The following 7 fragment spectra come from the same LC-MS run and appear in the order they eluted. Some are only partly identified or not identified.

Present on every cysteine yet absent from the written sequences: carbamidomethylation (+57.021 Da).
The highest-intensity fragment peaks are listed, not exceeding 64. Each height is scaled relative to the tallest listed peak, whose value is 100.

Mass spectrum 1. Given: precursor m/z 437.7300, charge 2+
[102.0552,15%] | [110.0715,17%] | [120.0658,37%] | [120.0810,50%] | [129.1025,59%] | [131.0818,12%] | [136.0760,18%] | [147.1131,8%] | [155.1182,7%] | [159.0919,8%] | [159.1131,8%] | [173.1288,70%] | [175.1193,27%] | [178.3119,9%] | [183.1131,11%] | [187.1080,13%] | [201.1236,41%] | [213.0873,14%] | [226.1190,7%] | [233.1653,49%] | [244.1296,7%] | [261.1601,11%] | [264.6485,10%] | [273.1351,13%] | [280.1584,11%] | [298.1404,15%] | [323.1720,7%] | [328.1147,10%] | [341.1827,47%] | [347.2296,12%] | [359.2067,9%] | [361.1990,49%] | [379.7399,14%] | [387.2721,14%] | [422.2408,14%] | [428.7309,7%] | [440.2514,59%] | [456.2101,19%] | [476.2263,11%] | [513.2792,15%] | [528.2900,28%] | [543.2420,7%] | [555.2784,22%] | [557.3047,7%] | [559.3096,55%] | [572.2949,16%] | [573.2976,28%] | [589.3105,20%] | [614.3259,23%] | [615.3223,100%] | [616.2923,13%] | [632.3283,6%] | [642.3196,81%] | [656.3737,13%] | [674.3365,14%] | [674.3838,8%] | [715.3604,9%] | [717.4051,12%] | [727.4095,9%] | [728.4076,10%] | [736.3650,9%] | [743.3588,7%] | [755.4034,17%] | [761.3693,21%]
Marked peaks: 120.0658 -> y1 +T; 440.2514 -> b4; 555.2784 -> b5 +D; 755.4034 -> b7 +TV; 102.0552 -> y1-H2O; 201.1236 -> y2-H2O; 213.0873 -> b2-NH3; 422.2408 -> b4-H2O; 428.7309 -> parent-H2O²⁺
Match: TQIPDTVT [long shot] or LSTNHFR [long shot]
More than one peptide fits the precursor and some of the fragments.

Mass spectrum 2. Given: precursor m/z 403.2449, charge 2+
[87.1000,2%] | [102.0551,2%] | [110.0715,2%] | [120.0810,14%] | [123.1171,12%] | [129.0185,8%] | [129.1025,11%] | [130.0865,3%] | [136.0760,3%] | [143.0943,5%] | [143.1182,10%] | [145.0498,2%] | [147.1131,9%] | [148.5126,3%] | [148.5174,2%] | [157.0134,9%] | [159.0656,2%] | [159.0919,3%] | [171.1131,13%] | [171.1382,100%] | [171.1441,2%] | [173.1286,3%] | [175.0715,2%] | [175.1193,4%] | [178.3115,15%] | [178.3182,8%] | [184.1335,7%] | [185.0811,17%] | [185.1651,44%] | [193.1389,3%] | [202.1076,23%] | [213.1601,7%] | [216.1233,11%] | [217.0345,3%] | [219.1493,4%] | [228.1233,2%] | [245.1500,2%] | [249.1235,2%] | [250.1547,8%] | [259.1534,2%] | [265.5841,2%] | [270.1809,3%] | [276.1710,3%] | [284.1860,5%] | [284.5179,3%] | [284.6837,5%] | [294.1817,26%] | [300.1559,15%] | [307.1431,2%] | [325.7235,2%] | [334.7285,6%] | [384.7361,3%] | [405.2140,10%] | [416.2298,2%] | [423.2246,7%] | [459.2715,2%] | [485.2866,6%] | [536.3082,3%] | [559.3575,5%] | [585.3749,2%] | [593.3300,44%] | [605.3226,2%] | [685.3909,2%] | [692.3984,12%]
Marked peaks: 147.1131 -> y1 +K; 294.1817 -> y2 +F; 423.2246 -> y3 +E; 536.3082 -> y4 +I; 593.3300 -> y5 +G; 692.3984 -> y6 +V; 213.1601 -> b2 +LV; 270.1809 -> b3 +G; 129.1025 -> y1-H2O; 130.0865 -> y1-NH3; 276.1710 -> y2-H2O; 405.2140 -> y3-H2O; 185.1651 -> a2; 300.1559 -> internal GIE; 102.0551 -> immonium E; 120.0810 -> immonium F
Match: LVGIEFK [near certain]
Theoretical neutral mass: 804.4745 Da
Cleavages seen: 6 of 6
From protein: Desmoplakin (DSP, P15924)
Cleavage: one end was not made by the enzyme
Order taken from the database: none

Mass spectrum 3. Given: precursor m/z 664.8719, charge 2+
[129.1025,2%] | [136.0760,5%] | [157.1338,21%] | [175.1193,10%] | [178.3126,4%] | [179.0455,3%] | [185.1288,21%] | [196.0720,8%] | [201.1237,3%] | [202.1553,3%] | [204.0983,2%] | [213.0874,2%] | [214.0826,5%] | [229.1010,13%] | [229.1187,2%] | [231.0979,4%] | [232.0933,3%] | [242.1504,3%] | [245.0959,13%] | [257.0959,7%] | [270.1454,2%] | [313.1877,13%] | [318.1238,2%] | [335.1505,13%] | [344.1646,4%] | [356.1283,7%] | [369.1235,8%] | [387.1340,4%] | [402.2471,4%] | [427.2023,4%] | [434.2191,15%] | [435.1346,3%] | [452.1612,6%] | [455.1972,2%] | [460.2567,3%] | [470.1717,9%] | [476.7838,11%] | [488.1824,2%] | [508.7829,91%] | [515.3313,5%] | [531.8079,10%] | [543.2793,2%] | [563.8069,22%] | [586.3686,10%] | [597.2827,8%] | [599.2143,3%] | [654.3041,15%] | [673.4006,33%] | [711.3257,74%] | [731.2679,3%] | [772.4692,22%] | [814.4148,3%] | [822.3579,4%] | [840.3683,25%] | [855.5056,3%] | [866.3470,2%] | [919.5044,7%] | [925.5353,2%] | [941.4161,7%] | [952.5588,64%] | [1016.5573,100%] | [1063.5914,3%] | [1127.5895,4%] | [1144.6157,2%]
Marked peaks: 175.1193 -> y1 +R; 402.2471 -> y3 +NI; 515.3313 -> y4 +L; 586.3686 -> y5 +A; 673.4006 -> y6 +S; 772.4692 -> y7 +V; 919.5044 -> y8 +M[+15.9949]; 460.2567 -> y8²⁺; 1016.5573 -> y9 +P; 508.7829 -> y9²⁺; 1144.6157 -> y10 +Q; 185.1288 -> b2 +AL; 313.1877 -> b3 +Q; 814.4148 -> b8; 855.5056 -> y8-CH4SO; 952.5588 -> y9-CH4SO; 476.7838 -> y9-CH4SO²⁺; 1127.5895 -> y10-NH3; 563.8069 -> y10-H2O²⁺; 157.1338 -> a2; 242.1504 -> internal LQ; 245.0959 -> internal PM[+15.9949]; 344.1646 -> internal PM[+15.9949]V
Match: ALQPM[+15.9949]VSALNIR [near certain]
Theoretical neutral mass: 1327.7282 Da
Cleavages seen: 9 of 11
From protein: Uromodulin (UMOD, P07911)
Cleavage: one end was not made by the enzyme
Order taken from the database: A1-L2, N10-I11

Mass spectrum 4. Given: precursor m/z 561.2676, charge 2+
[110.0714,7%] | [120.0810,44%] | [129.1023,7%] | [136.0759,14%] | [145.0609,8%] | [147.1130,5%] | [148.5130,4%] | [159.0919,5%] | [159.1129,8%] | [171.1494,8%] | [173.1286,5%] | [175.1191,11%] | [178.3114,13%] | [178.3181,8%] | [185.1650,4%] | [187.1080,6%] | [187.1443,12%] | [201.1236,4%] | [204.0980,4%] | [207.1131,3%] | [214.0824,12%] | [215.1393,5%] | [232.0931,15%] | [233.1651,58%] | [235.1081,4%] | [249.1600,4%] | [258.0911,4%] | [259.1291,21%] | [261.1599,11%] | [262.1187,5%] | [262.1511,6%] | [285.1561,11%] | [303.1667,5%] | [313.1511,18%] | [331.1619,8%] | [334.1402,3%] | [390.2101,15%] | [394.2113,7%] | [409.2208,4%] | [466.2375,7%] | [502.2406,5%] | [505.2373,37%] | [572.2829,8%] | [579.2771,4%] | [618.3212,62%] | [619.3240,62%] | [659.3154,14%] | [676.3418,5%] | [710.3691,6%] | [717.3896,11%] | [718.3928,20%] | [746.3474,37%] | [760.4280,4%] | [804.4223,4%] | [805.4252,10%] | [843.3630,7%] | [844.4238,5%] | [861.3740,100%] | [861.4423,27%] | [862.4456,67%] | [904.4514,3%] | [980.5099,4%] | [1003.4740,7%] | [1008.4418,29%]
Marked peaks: 175.1191 -> y1 +R; 409.2208 -> y3 +SF; 572.2829 -> y4 +Y; 659.3154 -> y5 +S; 746.3474 -> y6 +S; 861.3740 -> y7 +D; 1008.4418 -> y8 +F; 261.1599 -> b2 +LF; 843.3630 -> y7-H2O; 233.1651 -> a2; 120.0810 -> immonium F; 136.0759 -> immonium Y
Match: LFDSSYSFR [near certain]
Theoretical neutral mass: 1120.5189 Da
Cleavages seen: 7 of 8
From protein: Lysosomal thioesterase PPT2 (PPT2, Q9UMR5)
Cleavage: one end was not made by the enzyme
Order taken from the database: S7-F8

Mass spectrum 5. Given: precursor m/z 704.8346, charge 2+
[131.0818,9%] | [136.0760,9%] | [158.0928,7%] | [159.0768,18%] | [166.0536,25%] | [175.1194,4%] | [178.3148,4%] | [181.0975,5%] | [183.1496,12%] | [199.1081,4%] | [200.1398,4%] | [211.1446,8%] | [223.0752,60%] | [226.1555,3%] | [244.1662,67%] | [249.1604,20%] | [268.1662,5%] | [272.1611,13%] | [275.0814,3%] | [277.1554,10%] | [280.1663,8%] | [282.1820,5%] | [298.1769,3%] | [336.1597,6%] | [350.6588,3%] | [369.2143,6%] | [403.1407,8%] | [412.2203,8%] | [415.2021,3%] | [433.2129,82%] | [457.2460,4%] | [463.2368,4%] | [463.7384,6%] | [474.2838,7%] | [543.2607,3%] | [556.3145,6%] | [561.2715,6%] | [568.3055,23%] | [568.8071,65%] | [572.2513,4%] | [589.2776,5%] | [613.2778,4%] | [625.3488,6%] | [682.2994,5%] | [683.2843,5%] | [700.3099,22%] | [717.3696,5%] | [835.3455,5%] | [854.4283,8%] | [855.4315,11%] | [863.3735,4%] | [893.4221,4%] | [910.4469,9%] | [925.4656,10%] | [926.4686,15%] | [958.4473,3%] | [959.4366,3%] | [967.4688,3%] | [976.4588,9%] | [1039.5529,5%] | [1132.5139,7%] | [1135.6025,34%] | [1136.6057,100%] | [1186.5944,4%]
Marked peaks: 166.0536 -> y1 +M[+15.9949]; 223.0752 -> y2 +G; 336.1597 -> y3 +L; 433.2129 -> y4 +P; 561.2715 -> y5 +Q; 835.3455 -> y7 +NC; 1132.5139 -> y10 +PTV; 277.1554 -> b2 +IY; 976.4588 -> b8; 1186.5944 -> b10 +PL; 159.0768 -> y2-CH4SO; 272.1611 -> y3-CH4SO; 369.2143 -> y4-CH4SO; 415.2021 -> y4-H2O; 457.2460 -> b4-H2O; 556.3145 -> b5-H2O; 958.4473 -> b8-H2O; 959.4366 -> b8-NH3; 249.1604 -> a2; 268.1662 -> internal PLG; 280.1663 -> internal PTV-H2O; 298.1769 -> internal PTV; 403.1407 -> internal NCQ; 412.2203 -> internal PTVN; 572.2513 -> internal PTVNC; 700.3099 -> internal PTVNCQ; 136.0760 -> immonium Y
Match: IYPTVNCQPLGM[+15.9949] [near certain]
Theoretical neutral mass: 1407.6527 Da
Cleavages seen: 7 of 11
From protein: Kininogen-1 (KNG1, P01042)
Cleavage: one end was not made by the enzyme
Order taken from the database: I1-Y2, P3-V5, N6-C7

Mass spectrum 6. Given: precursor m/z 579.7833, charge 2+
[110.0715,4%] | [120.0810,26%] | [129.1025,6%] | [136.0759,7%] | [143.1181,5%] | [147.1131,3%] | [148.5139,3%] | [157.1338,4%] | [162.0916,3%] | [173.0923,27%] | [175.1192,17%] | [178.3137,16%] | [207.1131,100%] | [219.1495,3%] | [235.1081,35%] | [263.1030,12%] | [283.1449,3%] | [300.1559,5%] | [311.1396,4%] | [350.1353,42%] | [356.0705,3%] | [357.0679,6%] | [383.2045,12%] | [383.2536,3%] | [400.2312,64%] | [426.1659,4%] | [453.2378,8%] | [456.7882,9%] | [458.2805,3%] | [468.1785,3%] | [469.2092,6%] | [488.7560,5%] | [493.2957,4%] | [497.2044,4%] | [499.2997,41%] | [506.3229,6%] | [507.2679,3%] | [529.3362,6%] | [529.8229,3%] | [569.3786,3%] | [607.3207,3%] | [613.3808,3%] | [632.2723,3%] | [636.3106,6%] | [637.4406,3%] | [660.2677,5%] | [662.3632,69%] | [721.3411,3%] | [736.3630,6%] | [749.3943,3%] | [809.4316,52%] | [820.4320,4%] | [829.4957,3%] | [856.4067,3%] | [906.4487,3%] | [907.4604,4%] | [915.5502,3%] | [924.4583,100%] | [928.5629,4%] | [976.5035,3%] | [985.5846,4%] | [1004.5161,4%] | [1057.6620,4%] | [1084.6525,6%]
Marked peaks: 175.1192 -> y1 +R; 400.2312 -> y3 +PQ; 499.2997 -> y4 +V; 662.3632 -> y5 +Y; 809.4316 -> y6 +F; 924.4583 -> y7 +D; 235.1081 -> b2 +SF; 350.1353 -> b3 +D; 497.2044 -> b4 +F; 660.2677 -> b5 +Y; 383.2045 -> y3-NH3; 906.4487 -> y7-H2O; 207.1131 -> a2; 469.2092 -> a4; 632.2723 -> a5; 263.1030 -> internal FD; 283.1449 -> internal FY-CO; 311.1396 -> internal FY; 426.1659 -> internal DFY; 120.0810 -> immonium F; 136.0759 -> immonium Y
Match: SFDFYVPQR [near certain]
Theoretical neutral mass: 1157.5506 Da
Cleavages seen: 6 of 8
From protein: Out at first protein homolog (OAF, Q86UD1)
Cleavage: one end was not made by the enzyme
Order taken from the database: S1-F2, P7-Q8

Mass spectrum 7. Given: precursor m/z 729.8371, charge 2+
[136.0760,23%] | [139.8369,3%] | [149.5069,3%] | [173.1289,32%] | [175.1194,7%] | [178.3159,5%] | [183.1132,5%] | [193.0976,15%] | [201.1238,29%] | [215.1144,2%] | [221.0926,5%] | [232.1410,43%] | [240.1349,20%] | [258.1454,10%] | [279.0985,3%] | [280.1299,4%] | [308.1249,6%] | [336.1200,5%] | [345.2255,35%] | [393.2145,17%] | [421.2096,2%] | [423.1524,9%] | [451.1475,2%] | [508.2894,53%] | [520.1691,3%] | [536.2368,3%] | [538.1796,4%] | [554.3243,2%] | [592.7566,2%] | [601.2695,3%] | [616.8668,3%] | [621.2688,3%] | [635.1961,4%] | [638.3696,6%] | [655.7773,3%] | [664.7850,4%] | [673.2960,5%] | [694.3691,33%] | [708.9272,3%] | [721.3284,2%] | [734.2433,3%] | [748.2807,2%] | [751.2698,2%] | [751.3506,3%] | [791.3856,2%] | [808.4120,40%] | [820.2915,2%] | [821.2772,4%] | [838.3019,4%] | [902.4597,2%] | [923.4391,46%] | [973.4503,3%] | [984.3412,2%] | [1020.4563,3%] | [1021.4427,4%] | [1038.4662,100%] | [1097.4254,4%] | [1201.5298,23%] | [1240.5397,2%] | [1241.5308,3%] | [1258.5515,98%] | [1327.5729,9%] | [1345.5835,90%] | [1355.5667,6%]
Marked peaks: 175.1194 -> y1 +R; 232.1410 -> y2 +G; 345.2255 -> y3 +L; 508.2894 -> y4 +Y; 694.3691 -> y5 +W; 808.4120 -> y6 +N; 923.4391 -> y7 +D; 1038.4662 -> y8 +D; 1201.5298 -> y9 +Y; 601.2695 -> y9²⁺; 1258.5515 -> y10 +G; 1345.5835 -> y11 +S; 673.2960 -> y11²⁺; 201.1238 -> b2 +IS; 258.1454 -> b3 +G; 421.2096 -> b4 +Y; 536.2368 -> b5 +D; 215.1144 -> y2-NH3; 791.3856 -> y6-NH3; 1020.4563 -> y8-H2O; 1021.4427 -> y8-NH3; 592.7566 -> y9-NH3²⁺; 1240.5397 -> y10-H2O; 1241.5308 -> y10-NH3; 621.2688 -> y10-NH3²⁺; 1327.5729 -> y11-H2O; 664.7850 -> y11-NH3²⁺; 183.1132 -> b2-H2O; 240.1349 -> b3-H2O; 748.2807 -> b7-NH3; 1097.4254 -> b9-NH3; 173.1289 -> a2; 393.2145 -> a4; 721.3284 -> parent-NH3²⁺; 193.0976 -> internal GY-CO; 221.0926 -> internal GY; 279.0985 -> internal YD; 308.1249 -> internal SGY; 336.1200 -> internal GYD; 423.1524 -> internal SGYD; 451.1475 -> internal GYDD; 136.0760 -> immonium Y
Match: ISGYDDNWYLGR [near certain]
Theoretical neutral mass: 1457.6575 Da
Cleavages seen: 11 of 11
From protein: Nectin-2 (NECTIN2, Q92692)
Cleavage: one end was not made by the enzyme
Order taken from the database: none

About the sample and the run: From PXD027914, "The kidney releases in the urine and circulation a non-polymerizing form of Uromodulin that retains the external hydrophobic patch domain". Organism of origin: Homo sapiens. Recorded for this sample: method: Orbitrap Fusion Lumos, trypsin digest, EThcD. The digestion used trypsin. The technique used to fragment the peptides was HCD.